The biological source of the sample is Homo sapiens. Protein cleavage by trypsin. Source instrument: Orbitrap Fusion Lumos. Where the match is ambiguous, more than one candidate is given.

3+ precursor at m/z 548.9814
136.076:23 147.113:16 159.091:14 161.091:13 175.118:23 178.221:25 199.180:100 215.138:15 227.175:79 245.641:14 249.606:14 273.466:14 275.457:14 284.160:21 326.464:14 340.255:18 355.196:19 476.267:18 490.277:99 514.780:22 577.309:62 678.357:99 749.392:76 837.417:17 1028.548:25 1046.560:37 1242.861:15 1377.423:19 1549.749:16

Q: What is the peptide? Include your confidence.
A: LLLTSAPSLATSPAFR [near certain]

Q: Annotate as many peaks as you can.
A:
- 175.12: y1
- 199.18: a2
- 215.14: internal-LT
- 227.18: b2
- 245.64: y4^2+
- 340.26: b3
- 490.28: y4
- 514.78: y10-H2O^2+
- 577.31: y5
- 678.36: y6
- 749.39: y7
- 1028.55: y10-H2O
- 1046.56: y10

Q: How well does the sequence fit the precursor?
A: The error is -1.4 ppm, given a calculated m/z of 548.9822.

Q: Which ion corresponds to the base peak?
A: m/z 199.180: a2, the first 2 residues (LL), charge 1+, minus CO.

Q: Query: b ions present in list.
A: b2 and b3.

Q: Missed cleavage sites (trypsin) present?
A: Count: 0.